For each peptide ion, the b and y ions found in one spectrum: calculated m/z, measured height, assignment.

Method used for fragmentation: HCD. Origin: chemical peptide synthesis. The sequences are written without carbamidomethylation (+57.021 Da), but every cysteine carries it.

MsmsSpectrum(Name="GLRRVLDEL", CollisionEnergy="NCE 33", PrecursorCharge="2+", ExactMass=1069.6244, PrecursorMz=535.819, m_z=[132.102, 242.161, 291.695, 348.237, 376.171, 405.751, 470.272, 744.425], ab=[7, 3, 1, 4, 1, 100, 16, 3], ion=["y1", "b4²⁺", "b5²⁺", "b6²⁺", "y3", "b7²⁺", "b8²⁺", "y6"])

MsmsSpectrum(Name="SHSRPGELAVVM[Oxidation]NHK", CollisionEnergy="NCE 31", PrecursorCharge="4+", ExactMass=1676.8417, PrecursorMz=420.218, m_z=[147.113, 225.098, 234.619, 273.129, 284.172, 322.663, 372.197, 376.178, 398.215, 404.213, 407.716, 432.720, 468.231, 485.258, 517.773, 530.944, 545.250, 567.307, 605.816, 622.306, 644.318, 727.383, 743.387, 751.348, 814.424, 864.432, 935.469, 1034.538], ab=[9, 27, 2, 2, 10, 8, 3, 25, 12, 7, 2, 68, 100, 6, 19, 2, 31, 2, 1, 1, 23, 2, 6, 12, 2, 9, 23, 3], ion=["y1", "b2", "b4²⁺", "y4²⁺", "y2", "y5²⁺", "y6²⁺", "b7²⁺", "y3", "y11³⁺", "y7²⁺", "b8²⁺", "b4", "y13³⁺", "b10²⁺", "y14³⁺", "y4", "b11²⁺", "y11²⁺", "b6", "y5", "y13²⁺", "y6", "b7", "y7", "b8", "b9", "b10"])

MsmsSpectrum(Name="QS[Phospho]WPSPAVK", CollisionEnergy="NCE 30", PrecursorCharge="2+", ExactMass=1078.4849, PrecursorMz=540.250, m_z=[147.113, 246.181, 296.064, 299.682, 317.218, 392.721, 414.271, 501.303, 598.356, 784.435], ab=[15, 6, 5, 25, 2, 2, 24, 14, 100, 12], ion=["y1", "y2", "b2", "y6²⁺", "y3", "y7²⁺", "y4", "y5", "y6", "y7"])

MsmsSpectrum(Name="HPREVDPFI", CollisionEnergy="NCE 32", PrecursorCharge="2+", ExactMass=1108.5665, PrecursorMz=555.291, m_z=[132.102, 235.119, 279.170, 310.169, 367.683, 376.223, 416.209, 489.743, 491.250, 520.263, 619.331, 734.358, 831.411, 875.462, 972.515, 978.479], ab=[10, 6, 13, 1, 69, 19, 68, 14, 2, 3, 7, 100, 30, 3, 32, 19], ion=["y1", "b2", "y2", "b5²⁺", "b6²⁺", "y3", "b7²⁺", "b8²⁺", "y4", "b4", "b5", "b6", "b7", "y7", "y8", "b8"])

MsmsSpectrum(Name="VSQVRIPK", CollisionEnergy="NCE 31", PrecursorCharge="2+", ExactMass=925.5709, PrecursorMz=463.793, m_z=[147.113, 187.108, 244.166, 285.672, 315.166, 342.214, 357.250, 370.742, 390.740, 414.259, 513.351, 570.336, 612.419, 683.420, 740.478, 827.510], ab=[6, 17, 42, 5, 4, 2, 4, 16, 2, 68, 19, 31, 41, 24, 51, 100], ion=["y1", "b2", "y2", "b5²⁺", "b3", "b6²⁺", "y3", "y6²⁺", "b7²⁺", "y7²⁺", "y4", "b5", "y5", "b6", "y6", "y7"])

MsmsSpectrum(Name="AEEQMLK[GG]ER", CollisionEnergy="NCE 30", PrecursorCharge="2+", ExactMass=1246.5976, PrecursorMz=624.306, m_z=[175.119, 201.087, 304.162, 330.130, 330.195, 395.716, 458.188, 459.745, 524.266, 546.299, 588.788, 589.229, 659.383, 702.313, 790.424, 918.483, 944.451, 1047.525, 1176.568], ab=[16, 66, 34, 18, 1, 4, 12, 4, 7, 76, 3, 12, 93, 5, 100, 53, 2, 54, 1], ion=["y1", "b2", "y2", "b3", "y4²⁺", "y5²⁺", "b4", "y6²⁺", "y7²⁺", "y3", "y8²⁺", "b5", "y4", "b6", "y5", "y6", "b7", "y7", "y8"])

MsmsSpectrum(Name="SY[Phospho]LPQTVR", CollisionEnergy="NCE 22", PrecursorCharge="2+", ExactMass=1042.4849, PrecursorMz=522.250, m_z=[175.119, 274.187, 300.677, 331.069, 357.219, 375.235, 444.153, 503.294, 600.346, 669.264, 713.430, 770.312, 869.380, 956.460], ab=[4, 3, 2, 60, 7, 8, 58, 5, 100, 3, 32, 1, 2, 1], ion=["y1", "y2", "y5²⁺", "b2", "y6²⁺", "y3", "b3", "y4", "y5", "b5", "y6", "b6", "b7", "y7"])

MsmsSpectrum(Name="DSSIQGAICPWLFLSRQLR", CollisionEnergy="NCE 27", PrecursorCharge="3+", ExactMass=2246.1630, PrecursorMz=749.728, m_z=[175.119, 203.066, 290.098, 403.182, 531.241, 658.385, 659.299, 738.401, 794.943, 830.461, 858.972, 923.001, 979.543, 1023.059], ab=[1, 2, 8, 5, 2, 7, 1, 17, 18, 12, 100, 92, 8, 4], ion=["y1", "b2", "b3", "b4", "b5", "y10²⁺", "b7", "y11²⁺", "y12²⁺", "y13²⁺", "y14²⁺", "y15²⁺", "y16²⁺", "y17²⁺"])

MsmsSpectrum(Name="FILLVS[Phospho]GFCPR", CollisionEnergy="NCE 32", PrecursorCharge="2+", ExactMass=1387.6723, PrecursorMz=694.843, m_z=[175.119, 261.160, 272.172, 374.244, 432.202, 451.683, 487.328, 564.767, 579.271, 636.292, 803.291, 902.359, 1015.443, 1128.527], ab=[9, 100, 20, 55, 18, 4, 10, 5, 10, 27, 40, 7, 16, 21], ion=["y1", "b2", "y2", "b3", "y3", "y7²⁺", "b4", "y9²⁺", "y4", "y5", "y6", "y7", "y8", "y9"])

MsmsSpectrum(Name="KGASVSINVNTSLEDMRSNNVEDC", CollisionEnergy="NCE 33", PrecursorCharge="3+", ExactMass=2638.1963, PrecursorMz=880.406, m_z=[179.048, 186.124, 257.161, 294.075, 344.193, 379.214, 423.118, 428.748, 443.261, 530.293, 536.293, 643.377, 757.420, 856.489, 901.957, 945.473, 970.532, 993.405, 1002.494, 1059.516, 1109.050, 1124.446, 1158.611, 1173.571, 1231.085, 1239.473, 1368.516, 1481.599, 1515.765], ab=[100, 6, 4, 58, 4, 3, 8, 4, 14, 10, 5, 12, 22, 19, 4, 2, 6, 3, 7, 15, 4, 9, 5, 6, 3, 8, 7, 3, 3], ion=["y1", "b2", "b3", "y2", "b4", "b8²⁺", "y3", "b9²⁺", "b5", "b6", "b11²⁺", "b7", "b8", "b9", "b17²⁺", "b18²⁺", "b10", "y8", "b19²⁺", "b20²⁺", "b21²⁺", "y9", "b12", "b22²⁺", "b23²⁺", "y10", "y11", "y12", "b15"])

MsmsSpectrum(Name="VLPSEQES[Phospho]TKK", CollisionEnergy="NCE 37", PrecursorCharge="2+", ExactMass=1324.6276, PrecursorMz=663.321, m_z=[147.113, 213.160, 275.208, 376.255, 543.254, 557.245, 613.787, 1113.482], ab=[100, 64, 21, 17, 21, 60, 32, 52], ion=["y1", "b2", "y2", "y3", "y4", "y9²⁺", "y10²⁺", "y9"])

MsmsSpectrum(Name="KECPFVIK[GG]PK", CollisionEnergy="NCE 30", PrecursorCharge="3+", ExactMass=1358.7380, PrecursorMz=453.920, m_z=[147.113, 209.591, 244.166, 258.145, 300.197, 331.652, 349.732, 381.186, 418.175, 486.303, 515.228, 558.797, 599.388, 662.297, 698.456, 761.365, 845.524, 874.449], ab=[13, 2, 91, 3, 6, 4, 2, 1, 57, 83, 57, 2, 100, 78, 38, 35, 3, 6], ion=["y1", "b3²⁺", "y2", "b2", "y4²⁺", "b5²⁺", "y5²⁺", "b6²⁺", "b3", "y3", "b4", "b8²⁺", "y4", "b5", "y5", "b6", "y6", "b7"])

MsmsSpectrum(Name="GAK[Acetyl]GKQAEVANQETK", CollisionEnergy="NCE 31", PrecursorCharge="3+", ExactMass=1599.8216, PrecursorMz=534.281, m_z=[129.066, 147.113, 248.160, 299.171, 306.677, 310.156, 342.195, 345.674, 377.203, 395.209, 406.717, 456.251, 484.288, 491.769, 505.262, 559.278, 612.346, 612.820, 619.305, 623.325, 651.836, 683.383, 690.342, 736.889, 789.410, 812.426, 911.495, 918.453, 982.532, 989.490, 1117.548], ab=[15, 6, 16, 31, 2, 3, 6, 4, 7, 5, 18, 5, 7, 2, 9, 1, 10, 2, 47, 3, 31, 15, 100, 38, 50, 42, 5, 15, 2, 12, 5], ion=["b2", "y1", "y2", "b3", "b6²⁺", "y5²⁺", "b7²⁺", "y6²⁺", "y3", "y7²⁺", "b8²⁺", "b9²⁺", "b5", "b10²⁺", "y4", "y10²⁺", "b6", "b12²⁺", "y5", "y11²⁺", "y12²⁺", "b7", "y6", "y13²⁺", "y7", "b8", "b9", "y8", "b10", "y9", "y10"])

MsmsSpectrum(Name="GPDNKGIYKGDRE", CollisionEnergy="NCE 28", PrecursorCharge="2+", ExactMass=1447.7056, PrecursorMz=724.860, m_z=[155.081, 270.108, 304.162, 384.151, 419.188, 476.210, 512.246, 533.288, 569.268, 590.309, 604.305, 647.823, 651.333, 682.352, 696.349, 767.368, 845.415, 880.452, 937.474, 973.510, 1030.532, 1065.569, 1145.559, 1179.612, 1294.639], ab=[6, 6, 32, 21, 4, 33, 28, 7, 8, 95, 20, 29, 18, 22, 12, 49, 9, 13, 100, 10, 2, 12, 13, 4, 5], ion=["b2", "b3", "y2", "b4", "y3", "y4", "b5", "y9²⁺", "b6", "y10²⁺", "y5", "y11²⁺", "b12²⁺", "b7", "y12²⁺", "y6", "b8", "y7", "y8", "b9", "b10", "y9", "b11", "y10", "y11"])